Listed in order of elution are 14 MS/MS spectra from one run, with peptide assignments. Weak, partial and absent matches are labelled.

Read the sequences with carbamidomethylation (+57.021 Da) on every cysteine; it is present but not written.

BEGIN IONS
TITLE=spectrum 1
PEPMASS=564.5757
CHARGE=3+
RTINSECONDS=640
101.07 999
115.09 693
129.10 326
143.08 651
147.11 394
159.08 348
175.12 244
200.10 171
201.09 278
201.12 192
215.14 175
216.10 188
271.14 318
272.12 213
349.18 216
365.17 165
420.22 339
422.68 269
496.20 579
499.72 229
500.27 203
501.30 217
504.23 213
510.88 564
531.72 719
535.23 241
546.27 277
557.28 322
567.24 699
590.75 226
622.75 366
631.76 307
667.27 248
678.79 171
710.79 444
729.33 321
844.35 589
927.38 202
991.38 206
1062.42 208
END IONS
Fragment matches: 175.12 y1 +R | 349.18 y3 +SS | 420.22 y4 +A | 557.28 y5 +H | 729.33 y7 +GD | 365.17 y7^2 | 844.35 y8 +N(+0.98) | 422.68 y8^2 | 991.38 y9 +M(+15.99) | 496.20 y9^2 | 1062.42 y10 +A | 531.72 y10^2 | 567.24 y11^2 +A | 631.76 y12^2 +E | 667.27 y13^2 +A | 710.79 y14^2 +S | 143.08 b2 +AA | 271.14 b3 +Q | 499.72 y10-CH4SO^2 | 535.23 y11-CH4SO^2 | 622.75 y12-H2O^2 | 678.79 y14-CH4SO^2 | 115.09 a2 | 159.08 internal SA | 200.10 internal AQ | 201.09 internal AE | 216.10 internal QS | 272.12 internal AEA | 101.07 imm(Q)
Ranked matches:
* AAQSAEAAM(+15.99)N(+0.98)GDHASSR isolated at M+1 (prob. 75%)

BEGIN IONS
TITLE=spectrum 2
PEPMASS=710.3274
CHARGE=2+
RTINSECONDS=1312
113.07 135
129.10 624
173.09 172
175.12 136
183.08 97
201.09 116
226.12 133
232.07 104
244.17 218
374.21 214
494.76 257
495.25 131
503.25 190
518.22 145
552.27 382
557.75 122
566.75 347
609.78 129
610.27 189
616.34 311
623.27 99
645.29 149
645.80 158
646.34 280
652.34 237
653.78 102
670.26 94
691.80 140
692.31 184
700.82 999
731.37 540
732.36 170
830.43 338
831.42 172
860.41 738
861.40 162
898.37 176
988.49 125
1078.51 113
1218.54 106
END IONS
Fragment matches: 175.12 y1 +R | 374.21 y3 +QA | 503.25 y4 +E | 616.34 y5 +L | 731.37 y6 +D | 860.41 y7 +E | 988.49 y8 +K | 494.76 y8^2 | 552.27 y9^2 +D | 1218.54 y10 +D | 609.78 y10^2 | 645.29 y11^2 +A | 201.09 b2 +EA | 183.08 b2-H2O | 670.26 b6-H2O | 898.37 b8-H2O | 173.09 a2 | 700.82 p-H2O^2 | 645.80 y11^2 isotope
Ranked matches:
* EADDKEDLEQAR isolated at M+1 (prob. 99%)
PTMs: none; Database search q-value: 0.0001

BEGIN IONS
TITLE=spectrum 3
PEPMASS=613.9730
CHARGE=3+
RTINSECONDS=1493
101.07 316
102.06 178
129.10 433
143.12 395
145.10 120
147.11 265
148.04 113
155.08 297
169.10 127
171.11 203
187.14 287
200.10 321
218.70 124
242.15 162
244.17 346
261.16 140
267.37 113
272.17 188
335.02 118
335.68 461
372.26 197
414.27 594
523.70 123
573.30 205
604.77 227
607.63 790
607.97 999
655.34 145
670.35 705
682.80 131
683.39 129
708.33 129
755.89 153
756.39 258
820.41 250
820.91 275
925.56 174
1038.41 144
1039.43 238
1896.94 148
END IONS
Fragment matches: 147.11 y1 +K | 261.16 y3 +GG | 573.30 y6 +PSQ | 670.35 y7 +P | 335.68 y7^2 | 655.34 y13^2 | 755.89 y15^2 +NS | 820.41 y16^2 +E | 200.10 b2 +QA | 129.10 y1-H2O | 1039.43 b10-NH3 | 101.07 a1 | 607.63 p-H2O^3 | 607.97 p-NH3^3 | 143.12 internal GL-CO | 171.11 internal GL | 102.06 imm(E) | 756.39 y15^2 isotope | 820.91 y16^2 isotope
Ranked matches:
* QAENSSRPEGLPPSQGGK isolated at M+1 (prob. 90%)
PTMs: none; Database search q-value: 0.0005; Species: Marchantia polymorpha

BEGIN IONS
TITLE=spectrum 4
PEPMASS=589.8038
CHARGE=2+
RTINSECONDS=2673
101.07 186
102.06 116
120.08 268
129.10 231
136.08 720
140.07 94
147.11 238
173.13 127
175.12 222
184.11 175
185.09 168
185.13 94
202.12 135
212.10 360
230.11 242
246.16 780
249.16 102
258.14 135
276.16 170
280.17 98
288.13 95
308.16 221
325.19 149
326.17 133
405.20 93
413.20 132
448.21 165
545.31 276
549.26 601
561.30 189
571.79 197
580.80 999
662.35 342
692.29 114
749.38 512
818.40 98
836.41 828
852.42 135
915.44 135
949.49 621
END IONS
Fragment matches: 175.12 y1 +R | 246.16 y2 +A | 448.21 y4 +SD | 549.26 y5 +T | 662.35 y6 +L | 749.38 y7 +S | 836.41 y8 +S | 949.49 y9 +L | 230.11 b2 +QT | 818.40 y8-H2O | 212.10 b2-H2O | 325.19 b3-H2O | 326.17 b3-NH3 | 413.20 b4-NH3 | 915.44 b9-H2O | 101.07 a1 | 202.12 a2 | 580.80 p-H2O^2
Ranked matches:
* QTLSSLTSDAR (prob. 99%)
PTMs: none; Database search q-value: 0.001; Species: Marchantia polymorpha

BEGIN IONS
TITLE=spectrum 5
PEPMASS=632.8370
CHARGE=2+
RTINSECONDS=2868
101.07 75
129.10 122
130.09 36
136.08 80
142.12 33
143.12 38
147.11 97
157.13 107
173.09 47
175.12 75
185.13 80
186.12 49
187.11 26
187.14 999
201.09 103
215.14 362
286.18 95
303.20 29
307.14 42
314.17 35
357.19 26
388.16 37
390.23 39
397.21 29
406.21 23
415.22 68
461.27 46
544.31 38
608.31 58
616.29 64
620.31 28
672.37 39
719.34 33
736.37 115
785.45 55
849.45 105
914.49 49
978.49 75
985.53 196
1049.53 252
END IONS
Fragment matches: 147.11 y1 +K | 303.20 y3 +GV | 390.23 y4 +S | 461.27 y5 +A | 608.31 y6 +M(+15.99) | 736.37 y7 +Q | 849.45 y8 +I | 978.49 y9 +E | 1049.53 y10 +A | 215.14 b2 +TI | 286.18 b3 +A | 415.22 b4 +E | 129.10 y1-H2O | 130.09 y1-NH3 | 544.31 y6-CH4SO | 672.37 y7-CH4SO | 719.34 y7-NH3 | 785.45 y8-CH4SO | 914.49 y9-CH4SO | 985.53 y10-CH4SO | 397.21 b4-H2O | 187.14 a2 | 157.13 internal IA-CO | 173.09 internal AE-CO | 185.13 internal IA | 201.09 internal AE | 314.17 internal IAE | 101.07 imm(Q)
Ranked matches:
* TIAEIQM(+15.99)ASGVK isolated at M+1 (prob. 99%)
PTMs: oxidation on M7; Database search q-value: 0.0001

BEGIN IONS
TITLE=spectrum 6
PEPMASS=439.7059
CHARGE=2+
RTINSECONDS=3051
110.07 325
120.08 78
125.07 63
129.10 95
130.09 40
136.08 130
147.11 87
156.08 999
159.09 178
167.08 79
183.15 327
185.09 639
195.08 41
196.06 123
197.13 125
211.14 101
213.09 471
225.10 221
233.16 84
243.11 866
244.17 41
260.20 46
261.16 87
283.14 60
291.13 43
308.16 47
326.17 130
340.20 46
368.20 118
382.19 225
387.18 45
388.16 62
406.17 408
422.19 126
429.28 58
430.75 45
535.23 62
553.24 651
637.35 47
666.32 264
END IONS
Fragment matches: 156.08 y1 +H | 243.11 y2 +S | 406.17 y3 +Y | 553.24 y4 +F | 666.32 y5 +I | 382.19 y6^2 +P | 213.09 b2 +DP | 326.17 b3 +I | 225.10 y2-H2O | 388.16 y3-H2O | 535.23 y4-H2O | 195.08 b2-H2O | 308.16 b3-H2O | 185.09 a2 | 183.15 internal PI-CO | 211.14 internal PI | 233.16 internal IF-CO | 261.16 internal IF | 110.07 imm(H) | 120.08 imm(F) | 136.08 imm(Y)
Ranked matches:
* DPIFYSH (prob. 65%)
* DPLFYSH (prob. 30%)

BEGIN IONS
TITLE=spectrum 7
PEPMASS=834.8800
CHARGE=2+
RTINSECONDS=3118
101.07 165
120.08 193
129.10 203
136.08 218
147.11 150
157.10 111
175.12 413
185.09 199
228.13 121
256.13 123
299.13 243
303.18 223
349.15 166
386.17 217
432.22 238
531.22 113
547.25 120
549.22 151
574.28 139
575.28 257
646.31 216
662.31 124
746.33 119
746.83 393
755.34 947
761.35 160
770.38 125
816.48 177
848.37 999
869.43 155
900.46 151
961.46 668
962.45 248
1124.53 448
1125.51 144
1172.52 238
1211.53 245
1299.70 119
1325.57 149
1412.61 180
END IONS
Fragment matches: 175.12 y1 +R | 303.18 y2 +Q | 432.22 y3 +E | 547.25 y4 +D | 646.31 y5 +V | 761.35 y6 +D | 848.37 y7 +S | 961.46 y8 +I | 1124.53 y9 +Y | 1211.53 y10 +S | 1325.57 y11 +N | 1412.61 y12 +S | 755.34 y13^2 +P | 256.13 b3 +SAP | 746.33 y13-H2O^2 | 746.83 y13-NH3^2 | 228.13 a3 | 157.10 internal PS-CO | 185.09 internal PS | 299.13 internal PSN | 386.17 internal PSNS | 662.31 internal PSNSYI | 101.07 imm(Q) | 136.08 imm(Y)
Ranked matches:
* SAPSNSYISDVDEQR isolated at M+1 (prob. 99%)
PTMs: none; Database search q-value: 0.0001

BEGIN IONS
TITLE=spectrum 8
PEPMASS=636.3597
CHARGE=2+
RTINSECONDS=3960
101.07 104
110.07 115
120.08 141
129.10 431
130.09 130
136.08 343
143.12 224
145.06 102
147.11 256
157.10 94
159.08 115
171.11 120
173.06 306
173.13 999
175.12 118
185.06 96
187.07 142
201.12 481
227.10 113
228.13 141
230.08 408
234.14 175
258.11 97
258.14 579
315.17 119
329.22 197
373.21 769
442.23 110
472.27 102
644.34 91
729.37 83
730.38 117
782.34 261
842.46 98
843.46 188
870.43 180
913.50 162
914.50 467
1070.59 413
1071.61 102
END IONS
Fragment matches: 147.11 y1 +K | 373.21 y3 +PE | 472.27 y4 +V | 729.37 y6 +QE | 842.46 y7 +L | 913.50 y8 +A | 201.12 b2 +SL | 258.14 b3 +G | 129.10 y1-H2O | 130.09 y1-NH3 | 173.13 a2 | 228.13 internal GVA | 442.23 internal ALQE | 101.07 imm(Q) | 730.38 y6 isotope | 843.46 y7 isotope | 914.50 y8 isotope
Ranked matches:
* SLGVALQEVPEK isolated at M+2 (prob. 99%)
PTMs: none; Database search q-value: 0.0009

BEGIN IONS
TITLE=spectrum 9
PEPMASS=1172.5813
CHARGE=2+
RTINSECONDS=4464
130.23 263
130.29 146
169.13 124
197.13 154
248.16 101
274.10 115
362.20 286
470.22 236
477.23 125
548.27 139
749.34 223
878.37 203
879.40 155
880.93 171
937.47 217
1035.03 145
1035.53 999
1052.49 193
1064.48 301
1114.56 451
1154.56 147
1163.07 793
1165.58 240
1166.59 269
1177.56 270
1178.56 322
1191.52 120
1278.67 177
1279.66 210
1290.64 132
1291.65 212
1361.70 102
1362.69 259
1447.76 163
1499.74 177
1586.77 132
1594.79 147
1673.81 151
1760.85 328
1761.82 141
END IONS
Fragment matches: 248.16 y2 +TK | 362.20 y3 +N | 477.23 y4 +D | 548.27 y5 +A | 749.34 y7 +SN | 878.37 y8 +E | 1064.48 y10 +SV | 1177.56 y11 +L | 1290.64 y12 +I | 1361.70 y13 +A | 1035.03 y20^2 | 274.10 b3 +DGT | 470.22 b5 +PV | 1052.49 b11 | 1165.58 b12 +I | 1278.67 b13 +L | 1163.07 p-NH3^2 | 169.13 internal PV-CO | 197.13 internal PV | 1035.53 y20^2 isotope | 1166.59 b12 isotope | 1178.56 y11 isotope | 1279.66 b13 isotope | 1291.65 y12 isotope
Ranked matches:
* DGTPVISSSHAILSVESNADNTK isolated at M+2 (prob. 99%)
PTMs: none; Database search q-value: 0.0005

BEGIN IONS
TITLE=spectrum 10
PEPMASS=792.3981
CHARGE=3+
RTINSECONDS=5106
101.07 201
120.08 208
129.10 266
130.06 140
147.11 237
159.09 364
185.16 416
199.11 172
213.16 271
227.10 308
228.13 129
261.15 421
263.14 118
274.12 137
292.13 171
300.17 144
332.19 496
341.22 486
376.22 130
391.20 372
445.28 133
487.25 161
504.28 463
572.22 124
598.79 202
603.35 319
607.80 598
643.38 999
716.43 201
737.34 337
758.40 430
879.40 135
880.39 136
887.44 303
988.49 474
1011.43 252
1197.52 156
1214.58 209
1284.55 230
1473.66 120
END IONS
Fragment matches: 147.11 y1 +K | 261.15 y2 +N | 332.19 y3 +A | 445.28 y4 +L | 643.38 y6 +PT | 758.40 y7 +D | 887.44 y8 +E | 988.49 y9 +T | 1214.58 y11 +PE | 607.80 y11^2 | 1473.66 y14 +SN(+0.98)G | 737.34 y14^2 | 213.16 b2 +LV | 341.22 b3 +Q | 504.28 b4 +Y | 603.35 b5 +V | 716.43 b6 +L | 129.10 y1-H2O | 598.79 y11-H2O^2 | 487.25 b4-NH3 | 185.16 a2 | 199.11 internal PT | 227.10 internal PE | 228.13 internal VQ | 263.14 internal YV | 274.12 internal WS | 292.13 internal QY | 300.17 internal LW | 376.22 internal YVL | 391.20 internal VQY | 572.22 internal PETED | 101.07 imm(Q) | 159.09 imm(W)
Ranked matches:
* LVQYVLWSN(+0.98)GPETEDPTLANK (prob. 90%)
PTMs: deamidation on N9

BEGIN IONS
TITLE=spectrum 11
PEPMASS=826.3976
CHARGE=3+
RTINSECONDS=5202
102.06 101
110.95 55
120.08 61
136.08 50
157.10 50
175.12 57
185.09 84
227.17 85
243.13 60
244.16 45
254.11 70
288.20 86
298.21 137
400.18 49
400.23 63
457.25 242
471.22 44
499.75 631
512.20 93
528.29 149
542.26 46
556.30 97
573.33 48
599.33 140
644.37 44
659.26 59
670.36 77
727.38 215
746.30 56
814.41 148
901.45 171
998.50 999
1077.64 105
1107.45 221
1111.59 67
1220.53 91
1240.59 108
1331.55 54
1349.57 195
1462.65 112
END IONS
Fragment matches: 175.12 y1 +R | 288.20 y2 +I | 573.33 y5 +GID | 644.37 y6 +A | 120.08 imm(F)
Ranked matches:
* TN(+0.98)GDVDKDPLITDADDFAGIDIR (prob. 45%)
* TNGDVDKDPLITDADDFAGIDIR isolated at M+1 (prob. 15%)

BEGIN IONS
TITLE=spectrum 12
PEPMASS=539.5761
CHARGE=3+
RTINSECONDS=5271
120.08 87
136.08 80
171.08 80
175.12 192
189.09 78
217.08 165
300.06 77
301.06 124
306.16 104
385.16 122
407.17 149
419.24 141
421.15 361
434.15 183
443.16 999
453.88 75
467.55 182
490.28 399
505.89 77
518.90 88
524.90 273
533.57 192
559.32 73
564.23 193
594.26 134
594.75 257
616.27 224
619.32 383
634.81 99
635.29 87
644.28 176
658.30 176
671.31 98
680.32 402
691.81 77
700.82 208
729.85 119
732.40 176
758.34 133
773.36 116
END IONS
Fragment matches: 175.12 y1 +R | 306.16 y2 +M | 419.24 y3 +L | 490.28 y4 +A | 619.32 y5 +E | 732.40 y6 +I | 594.75 y10^2 | 644.28 y11^2 +V | 700.82 y12^2 +L | 467.55 y12^3 | 758.34 y13^2 +D | 505.89 y13^3 | 217.08 b2 +TD | 691.81 y12-H2O^2 | 189.09 a2 | 533.57 p-H2O^3
Ranked matches:
* TDLVSESDIEALMR + a calcium ion in place of two protons (+37.947 Da) (site open) (prob. 90%)
Species: Marchantia polymorpha

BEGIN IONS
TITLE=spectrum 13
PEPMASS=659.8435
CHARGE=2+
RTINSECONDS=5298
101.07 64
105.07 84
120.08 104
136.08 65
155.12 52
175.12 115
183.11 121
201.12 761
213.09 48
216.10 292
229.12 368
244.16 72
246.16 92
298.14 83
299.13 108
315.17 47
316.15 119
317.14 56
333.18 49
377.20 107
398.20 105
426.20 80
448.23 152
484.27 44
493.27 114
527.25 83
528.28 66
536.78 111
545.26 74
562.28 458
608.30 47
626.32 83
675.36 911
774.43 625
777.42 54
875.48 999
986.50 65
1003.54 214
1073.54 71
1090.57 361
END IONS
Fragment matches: 175.12 y1 +R | 246.16 y2 +A | 377.20 y3 +M | 448.23 y4 +A | 562.28 y5 +N | 675.36 y6 +L | 774.43 y7 +V | 875.48 y8 +T | 1003.54 y9 +Q | 1090.57 y10 +S | 229.12 b2 +N(+0.98)L | 316.15 b3 +S | 545.26 b5 +QT | 1073.54 b10 | 986.50 y9-NH3 | 493.27 y9-H2O^2 | 536.78 y10-H2O^2 | 298.14 b3-H2O | 426.20 b4-H2O | 527.25 b5-H2O | 626.32 b6-H2O | 201.12 a2 | 216.10 internal SQ | 299.13 internal SQT-H2O | 317.14 internal SQT | 101.07 imm(Q)
Ranked matches:
* N(+0.98)LSQTVLNAMAR (prob. 98%)
PTMs: deamidation on N1; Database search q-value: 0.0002; Species: Marchantia polymorpha

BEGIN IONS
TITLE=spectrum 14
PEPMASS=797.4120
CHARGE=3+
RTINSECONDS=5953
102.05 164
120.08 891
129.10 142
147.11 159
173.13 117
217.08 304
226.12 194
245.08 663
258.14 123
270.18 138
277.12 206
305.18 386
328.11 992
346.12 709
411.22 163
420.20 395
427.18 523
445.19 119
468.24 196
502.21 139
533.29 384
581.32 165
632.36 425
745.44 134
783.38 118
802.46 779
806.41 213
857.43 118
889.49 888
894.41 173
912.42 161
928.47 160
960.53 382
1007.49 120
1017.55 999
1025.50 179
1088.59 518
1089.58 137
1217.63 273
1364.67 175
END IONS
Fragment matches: 147.11 y1 +K | 305.18 y3 +GT | 420.20 y4 +D | 533.29 y5 +L | 632.36 y6 +V | 745.44 y7 +L | 802.46 y8 +G | 889.49 y9 +S | 960.53 y10 +A | 1017.55 y11 +G | 1088.59 y12 +A | 1217.63 y13 +E | 245.08 b2 +DE | 346.12 b3 +T | 445.19 b4 +V | 502.21 b5 +G | 783.38 b8 +PAL | 912.42 b9 +E | 1025.50 b10 +L | 129.10 y1-H2O | 258.14 y5-H2O^2 | 328.11 b3-H2O | 427.18 b4-H2O | 894.41 b9-H2O | 1007.49 b10-H2O | 217.08 a2 | 226.12 internal GPA | 270.18 internal GLV | 277.12 internal FE | 411.22 internal PALE | 102.05 imm(E) | 120.08 imm(F)
Ranked matches:
* DETVGPALELFEAGASGLVLDGTK isolated at M+1 (prob. 99%)
PTMs: none; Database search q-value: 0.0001; Species: Marchantia polymorpha

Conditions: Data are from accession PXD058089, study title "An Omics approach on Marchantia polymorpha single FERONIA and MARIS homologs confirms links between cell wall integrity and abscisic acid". Sample source (organism): Marchantia polymorpha. Conditions of this sample: run type: fraction series; material: thallus with rhizoids; pooled conditions: Tak-1, Tak-2, Mpfer-1, Mpmri-1; extract: strong cation exchange fractionation; fraction: SCX fraction 5. Digested with trypsin. Spectra were recorded on Q Exactive Plus using HCD fragmentation.